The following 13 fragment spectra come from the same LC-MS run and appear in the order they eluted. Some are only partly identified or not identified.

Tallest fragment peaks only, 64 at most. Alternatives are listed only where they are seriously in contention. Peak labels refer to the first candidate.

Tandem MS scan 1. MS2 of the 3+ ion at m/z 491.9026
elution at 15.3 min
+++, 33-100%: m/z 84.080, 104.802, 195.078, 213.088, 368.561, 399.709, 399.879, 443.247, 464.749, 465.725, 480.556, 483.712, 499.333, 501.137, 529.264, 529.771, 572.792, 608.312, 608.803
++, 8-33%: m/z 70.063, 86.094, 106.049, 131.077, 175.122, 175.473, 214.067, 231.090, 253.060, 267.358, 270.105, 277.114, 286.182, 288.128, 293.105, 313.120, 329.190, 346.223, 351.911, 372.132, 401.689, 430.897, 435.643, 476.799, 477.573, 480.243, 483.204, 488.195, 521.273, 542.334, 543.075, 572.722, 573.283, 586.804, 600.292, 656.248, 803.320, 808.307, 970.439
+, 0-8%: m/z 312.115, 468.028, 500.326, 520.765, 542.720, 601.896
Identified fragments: 70.063 Imm-P | 175.122 y1 | 312.115 b3-H2O | 329.190 y5 2+ | 346.223 y2 | 464.749 y7 2+ | 520.765 y8-NH3 2+ | 529.264 y8 2+ | 542.334 y4 | 572.792 y9 2+ | 608.312 y10 2+
Interpretation: EEASEDRDPVK[Carbamyl]R
How sure: fairly high, 90%
Other possibilities: none found

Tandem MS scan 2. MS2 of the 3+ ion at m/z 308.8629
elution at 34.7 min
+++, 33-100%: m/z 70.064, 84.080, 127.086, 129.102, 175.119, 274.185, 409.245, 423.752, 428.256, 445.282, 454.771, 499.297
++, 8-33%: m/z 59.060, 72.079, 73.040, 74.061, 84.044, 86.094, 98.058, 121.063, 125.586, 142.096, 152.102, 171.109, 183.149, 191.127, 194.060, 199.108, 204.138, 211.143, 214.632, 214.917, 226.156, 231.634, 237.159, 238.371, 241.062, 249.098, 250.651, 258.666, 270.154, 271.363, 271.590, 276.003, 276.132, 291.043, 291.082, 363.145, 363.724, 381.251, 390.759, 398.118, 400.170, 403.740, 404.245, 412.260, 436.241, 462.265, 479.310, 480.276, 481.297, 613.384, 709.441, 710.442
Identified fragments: 70.064 Imm-P | 72.079 Imm-V | 74.061 a1 | 86.094 Imm-L/I | 171.109 a2 | 175.119 y1 | 199.108 b2 | 214.632 y3-NH3 2+ | 258.666 y4 2+ | 274.185 y2 | 381.251 a4 | 403.740 y7-NH3 2+ | 404.245 y7-NH3 2+ isotope | 409.245 b4 | 412.260 y7 2+ | 428.256 y3-NH3 | 445.282 y3 | 462.265 b5-H2O | 480.276 b5 | 499.297 y4-NH3 | 709.441 y6-NH3
Interpretation: TPPLAK[Carbamyl]VR
How sure: fairly high, 90%
Other possibilities: none found

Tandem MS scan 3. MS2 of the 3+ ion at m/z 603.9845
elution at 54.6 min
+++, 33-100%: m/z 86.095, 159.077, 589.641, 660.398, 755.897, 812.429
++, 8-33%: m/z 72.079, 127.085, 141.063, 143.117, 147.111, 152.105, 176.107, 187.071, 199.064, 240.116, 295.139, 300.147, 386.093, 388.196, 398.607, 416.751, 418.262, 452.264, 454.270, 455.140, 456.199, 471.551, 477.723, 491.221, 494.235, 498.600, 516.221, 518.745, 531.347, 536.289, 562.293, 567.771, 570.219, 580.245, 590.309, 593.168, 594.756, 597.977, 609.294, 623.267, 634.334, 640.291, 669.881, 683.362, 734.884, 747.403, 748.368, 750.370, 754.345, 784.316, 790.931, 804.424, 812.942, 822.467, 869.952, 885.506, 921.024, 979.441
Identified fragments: 72.079 Imm-V | 86.095 Imm-L/I | 147.111 y1 | 159.077 a2 | 187.071 b2 | 418.262 y4 | 494.235 internal LENH | 531.347 y5 | 597.977 prec-H2O 3+ | 640.291 b11 2+ | 660.398 y6 | 755.897 y13 2+ | 812.429 y14 2+ | 869.952 y15 2+ | 885.506 y8-NH3 | 979.441 b9
Interpretation: ADLENHEVAK[Carbamyl]ELTAVK
How sure: fairly high, 90%
Other possibilities: none found

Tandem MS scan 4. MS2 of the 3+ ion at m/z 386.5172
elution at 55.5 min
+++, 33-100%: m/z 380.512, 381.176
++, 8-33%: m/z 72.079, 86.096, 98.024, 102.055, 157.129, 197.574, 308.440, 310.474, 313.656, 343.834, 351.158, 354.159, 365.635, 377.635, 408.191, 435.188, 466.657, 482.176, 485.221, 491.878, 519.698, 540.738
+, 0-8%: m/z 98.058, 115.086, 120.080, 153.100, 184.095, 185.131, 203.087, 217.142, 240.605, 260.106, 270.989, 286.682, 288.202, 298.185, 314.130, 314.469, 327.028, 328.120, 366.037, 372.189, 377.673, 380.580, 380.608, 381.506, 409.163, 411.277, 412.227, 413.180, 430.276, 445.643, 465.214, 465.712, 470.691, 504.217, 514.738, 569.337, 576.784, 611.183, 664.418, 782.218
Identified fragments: none
Interpretation: unassigned

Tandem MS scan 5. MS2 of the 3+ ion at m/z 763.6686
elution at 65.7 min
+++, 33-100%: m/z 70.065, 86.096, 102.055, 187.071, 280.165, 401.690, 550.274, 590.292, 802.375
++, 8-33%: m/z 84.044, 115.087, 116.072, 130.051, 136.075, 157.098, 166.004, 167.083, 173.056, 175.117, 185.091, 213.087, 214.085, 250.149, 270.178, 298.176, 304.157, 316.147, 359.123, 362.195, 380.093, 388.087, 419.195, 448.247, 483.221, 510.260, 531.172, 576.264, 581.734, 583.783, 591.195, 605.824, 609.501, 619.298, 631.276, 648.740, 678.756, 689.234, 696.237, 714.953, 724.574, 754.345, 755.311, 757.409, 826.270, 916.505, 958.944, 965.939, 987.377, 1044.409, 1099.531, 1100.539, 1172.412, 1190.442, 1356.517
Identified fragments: 70.065 Imm-P | 84.044 Imm-E-H2O | 86.096 Imm-L/I | 102.055 Imm-E | 157.098 internal PS-CO | 167.083 internal PS-H2O | 173.056 b2 | 185.091 internal PS | 187.071 internal GE | 213.087 internal PD | 280.165 internal PSI-H2O | 298.176 internal PSI | 316.147 internal SLD | 359.123 b4 | 401.690 y8 2+ | 531.172 b6 | 550.274 y11 2+ | 590.292 y6 | 689.234 b8 | 802.375 y8 | 965.939 y20 2+ | 1099.531 y11 | 1100.539 y11 isotope | 1172.412 b13-H2O | 1190.442 b13 | 1356.517 b15-H2O
Interpretation: DGEGN[Deamidated]GASLDSGEPSIPDPMSAGK
How sure: fairly high, 85%
Other possibilities: something else [very low, 15%]

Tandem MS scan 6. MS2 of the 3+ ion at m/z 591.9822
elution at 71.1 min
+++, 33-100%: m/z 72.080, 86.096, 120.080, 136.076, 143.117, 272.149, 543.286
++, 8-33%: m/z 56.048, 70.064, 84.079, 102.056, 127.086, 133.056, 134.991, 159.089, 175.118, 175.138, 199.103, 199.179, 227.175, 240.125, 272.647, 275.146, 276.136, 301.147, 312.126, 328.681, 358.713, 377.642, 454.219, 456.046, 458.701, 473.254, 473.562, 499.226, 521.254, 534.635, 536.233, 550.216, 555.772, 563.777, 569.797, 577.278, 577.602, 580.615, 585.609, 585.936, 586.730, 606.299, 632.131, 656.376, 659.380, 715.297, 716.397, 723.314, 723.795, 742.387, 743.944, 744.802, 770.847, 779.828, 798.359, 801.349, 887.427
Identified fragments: 70.064 Imm-P | 72.080 Imm-V | 86.096 Imm-L/I | 102.056 Imm-E | 136.076 Imm-Y | 175.118 y1 | 199.179 a2 | 227.175 b2 | 272.149 y4-NH3 2+ | 543.286 y4-NH3 | 659.380 y5 | 716.397 y6
Interpretation: IIAPLEEEYGVDK[Carbamyl]VR
How sure: very low, 35%
Other possibilities: something else [medium, 65%]

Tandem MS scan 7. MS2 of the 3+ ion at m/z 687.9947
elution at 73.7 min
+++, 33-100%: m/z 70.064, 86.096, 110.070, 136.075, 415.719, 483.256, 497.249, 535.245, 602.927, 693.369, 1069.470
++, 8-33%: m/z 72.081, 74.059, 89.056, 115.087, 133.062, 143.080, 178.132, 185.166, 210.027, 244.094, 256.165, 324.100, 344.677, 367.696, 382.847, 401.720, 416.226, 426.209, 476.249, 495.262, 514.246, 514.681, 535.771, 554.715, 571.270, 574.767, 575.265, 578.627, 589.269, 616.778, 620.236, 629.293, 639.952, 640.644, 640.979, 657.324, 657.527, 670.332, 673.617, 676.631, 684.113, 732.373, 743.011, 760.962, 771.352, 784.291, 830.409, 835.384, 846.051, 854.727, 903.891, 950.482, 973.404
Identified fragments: none
Interpretation: unknown

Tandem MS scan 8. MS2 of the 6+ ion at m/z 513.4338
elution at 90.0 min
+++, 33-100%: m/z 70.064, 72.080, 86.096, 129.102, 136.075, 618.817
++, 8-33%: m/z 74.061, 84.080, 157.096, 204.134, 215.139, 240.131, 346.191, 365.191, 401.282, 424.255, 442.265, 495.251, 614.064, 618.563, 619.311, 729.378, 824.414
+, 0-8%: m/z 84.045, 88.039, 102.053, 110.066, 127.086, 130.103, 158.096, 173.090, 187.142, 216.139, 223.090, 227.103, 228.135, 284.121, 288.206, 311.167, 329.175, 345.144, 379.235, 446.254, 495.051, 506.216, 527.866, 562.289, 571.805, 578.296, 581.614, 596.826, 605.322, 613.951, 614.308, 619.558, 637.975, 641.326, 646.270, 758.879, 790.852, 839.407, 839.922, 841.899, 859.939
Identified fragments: 70.064 Imm-P | 72.080 Imm-V | 74.061 y1 2+ | 84.045 Imm-E-H2O | 84.080 Imm-K-NH3 | 86.096 Imm-L/I | 88.039 Imm-D | 129.102 a2 | 136.075 Imm-Y | 157.096 b2 | 173.090 internal AT | 187.142 internal TL-CO | 204.134 y2 | 215.139 internal TL | 227.103 internal PE | 228.135 b3 | 284.121 internal PAD | 311.167 b4-H2O | 365.191 y7 2+ | 424.255 b5-H2O | 442.265 b5 | 446.254 y4 | 571.805 y11 2+ | 605.322 b6 | 614.308 y6-H2O | 729.378 y7 | 824.414 y23 3+
Interpretation: GVATLYPETIHIVTLADTGVEKPADLEGK with a calcium ion in place of two protons (+37.947 Da); the site is not settled
How sure: low, 40%
Other possibilities: something else [low, 60%]

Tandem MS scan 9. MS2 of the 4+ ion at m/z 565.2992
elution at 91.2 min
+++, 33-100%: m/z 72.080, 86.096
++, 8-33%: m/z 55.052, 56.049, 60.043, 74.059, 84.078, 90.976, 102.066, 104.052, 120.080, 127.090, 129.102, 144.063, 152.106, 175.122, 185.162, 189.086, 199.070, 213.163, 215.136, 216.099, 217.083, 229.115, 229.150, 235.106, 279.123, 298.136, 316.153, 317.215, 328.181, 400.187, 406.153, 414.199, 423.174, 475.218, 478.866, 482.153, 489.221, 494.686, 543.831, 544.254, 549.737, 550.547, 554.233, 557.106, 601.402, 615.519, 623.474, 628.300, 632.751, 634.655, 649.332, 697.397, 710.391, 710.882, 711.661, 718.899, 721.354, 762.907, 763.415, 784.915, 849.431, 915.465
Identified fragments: 72.080 Imm-V | 74.059 y1 2+ | 86.096 Imm-L/I | 104.052 Imm-M | 120.080 Imm-F | 129.102 y1-H2O | 189.086 a2 | 199.070 b2-H2O | 216.099 internal QS | 217.083 b2 | 229.150 y2-NH3 | 298.136 b3-H2O | 316.153 b3 | 317.215 y3 | 544.254 b5 | 601.402 y5 | 710.391 y13-NH3 2+ | 718.899 y13 2+ | 721.354 b13 2+ | 849.431 y15-NH3 2+ | 915.465 y16 2+
Interpretation: DTVLDFMQSHPVASELK[Carbamyl]AVK
How sure: very low, 35%
Other possibilities: something else [medium, 65%]

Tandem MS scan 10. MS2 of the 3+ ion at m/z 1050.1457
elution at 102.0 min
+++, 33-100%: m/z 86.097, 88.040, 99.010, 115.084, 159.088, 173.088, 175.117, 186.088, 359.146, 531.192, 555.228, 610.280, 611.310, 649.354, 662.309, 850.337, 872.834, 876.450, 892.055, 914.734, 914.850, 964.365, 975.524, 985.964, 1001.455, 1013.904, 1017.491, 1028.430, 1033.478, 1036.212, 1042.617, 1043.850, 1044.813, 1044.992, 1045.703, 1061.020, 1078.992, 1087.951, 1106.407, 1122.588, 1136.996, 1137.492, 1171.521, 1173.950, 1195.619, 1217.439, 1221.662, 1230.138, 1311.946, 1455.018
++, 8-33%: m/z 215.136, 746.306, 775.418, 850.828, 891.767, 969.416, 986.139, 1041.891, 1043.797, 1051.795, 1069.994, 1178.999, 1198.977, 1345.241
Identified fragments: 86.097 Imm-L/I | 88.040 Imm-D | 175.117 y1 | 215.136 a2 | 662.309 y6 | 775.418 y7 | 876.450 y8 | 975.524 y9 | 1069.994 y20-NH3 2+ | 1122.588 y10 | 1171.521 y21 2+ | 1217.439 b10 | 1221.662 y11
Interpretation: LEANTDYWGEGPNVDEVVFVTIGQNSTR plus a calcium ion in place of two protons (+37.947 Da), site not determined
How sure: low, 40%
Other possibilities: something else [low, 60%]

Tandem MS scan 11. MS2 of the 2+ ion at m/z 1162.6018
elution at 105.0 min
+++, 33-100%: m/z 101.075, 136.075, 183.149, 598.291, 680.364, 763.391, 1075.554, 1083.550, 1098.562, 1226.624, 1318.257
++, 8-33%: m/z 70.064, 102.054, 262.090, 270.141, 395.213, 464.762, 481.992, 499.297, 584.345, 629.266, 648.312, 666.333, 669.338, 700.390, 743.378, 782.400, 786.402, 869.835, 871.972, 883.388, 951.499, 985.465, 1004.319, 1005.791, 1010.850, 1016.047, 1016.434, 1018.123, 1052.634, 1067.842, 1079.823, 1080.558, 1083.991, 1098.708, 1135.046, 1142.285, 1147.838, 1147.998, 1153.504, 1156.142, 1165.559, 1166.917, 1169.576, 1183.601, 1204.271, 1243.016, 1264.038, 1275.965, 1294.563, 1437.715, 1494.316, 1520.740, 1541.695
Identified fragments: 70.064 Imm-P | 102.054 Imm-E | 700.390 y7 | 985.465 b8 | 1080.558 b9-H2O | 1098.562 b9 | 1226.624 b11
Interpretation: VDDELK[Carbamyl]ELLGAPAETPALTVAE
How sure: very low, 30%
Other possibilities: something else [medium, 70%]

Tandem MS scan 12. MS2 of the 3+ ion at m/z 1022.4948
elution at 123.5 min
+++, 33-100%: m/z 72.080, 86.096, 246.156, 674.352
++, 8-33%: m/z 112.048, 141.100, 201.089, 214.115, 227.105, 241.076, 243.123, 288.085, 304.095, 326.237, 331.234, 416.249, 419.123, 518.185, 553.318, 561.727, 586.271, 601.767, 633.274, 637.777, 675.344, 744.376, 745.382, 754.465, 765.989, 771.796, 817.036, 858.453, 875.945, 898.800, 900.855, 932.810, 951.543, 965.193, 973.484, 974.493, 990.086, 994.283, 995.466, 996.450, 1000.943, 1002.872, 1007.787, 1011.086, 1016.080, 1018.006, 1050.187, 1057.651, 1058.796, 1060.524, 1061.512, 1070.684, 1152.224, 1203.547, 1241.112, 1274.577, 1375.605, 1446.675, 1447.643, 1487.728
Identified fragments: 72.080 Imm-V | 86.096 Imm-L/I | 246.156 y2 | 304.095 internal MGD | 419.123 internal MGDD | 674.352 y6 | 745.382 y7 | 858.453 y8 | 973.484 y9 | 974.493 y9 isotope | 1060.524 y10 | 1446.675 y14
Interpretation: ELADETDESLVALVMGDDVSDLAEEAVAR with an M+3 precursor
How sure: fairly high, 90%
Other possibilities: none found

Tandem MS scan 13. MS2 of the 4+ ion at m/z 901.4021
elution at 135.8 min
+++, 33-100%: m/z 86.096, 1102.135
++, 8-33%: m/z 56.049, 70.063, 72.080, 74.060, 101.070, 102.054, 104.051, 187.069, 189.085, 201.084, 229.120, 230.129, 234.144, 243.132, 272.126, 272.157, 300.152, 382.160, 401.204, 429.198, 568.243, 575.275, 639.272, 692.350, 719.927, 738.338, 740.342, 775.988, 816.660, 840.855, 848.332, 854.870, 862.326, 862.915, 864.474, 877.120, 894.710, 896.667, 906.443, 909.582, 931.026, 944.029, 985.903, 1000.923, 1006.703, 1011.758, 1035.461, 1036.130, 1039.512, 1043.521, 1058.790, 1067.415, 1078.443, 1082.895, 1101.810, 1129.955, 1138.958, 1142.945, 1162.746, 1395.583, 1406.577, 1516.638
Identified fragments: 72.080 Imm-V | 74.060 y1 2+ | 86.096 Imm-L/I | 102.054 Imm-E | 187.069 b2 | 234.144 y2 | 272.157 a3 | 300.152 b3 | 401.204 a4 | 429.198 b4 | 692.350 y6 | 738.338 y13-H2O 2+ | 854.870 y31 4+ | 906.443 y8 | 1129.955 y20-H2O 2+ | 1138.958 y20 2+ | 1395.583 y25 2+ | 1516.638 y27 2+
Interpretation: ADIEAAIEDVEAVLEDDDASTDELEDVTEDLSK with a potassium ion in place of a proton (+37.956 Da) (unlocalised)
How sure: low, 40%
Other possibilities: something else [low, 60%]

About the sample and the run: Organism: Haloferax mediterranei ATCC 33500. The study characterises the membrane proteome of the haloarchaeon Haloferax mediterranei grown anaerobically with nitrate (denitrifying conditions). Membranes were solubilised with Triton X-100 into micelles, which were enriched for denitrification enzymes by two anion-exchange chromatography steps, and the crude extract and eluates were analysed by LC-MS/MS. Recorded for this sample: strain: R-4 (ATCC 33500); material: membrane fraction (detergent micelles); genotype: wild type; treatment: anaerobic with 50 mM nitrate (denitrifying); time: 6 days anaerobic incubation; medium: 20% salt water with 0.5% yeast extract; extract: Triton X-100 solubilised membrane proteins; method: reversed-phase peptide LC, positive ESI QTOF, Auto MS/MS. Protein cleavage by trypsin. Precursors were fragmented using CID.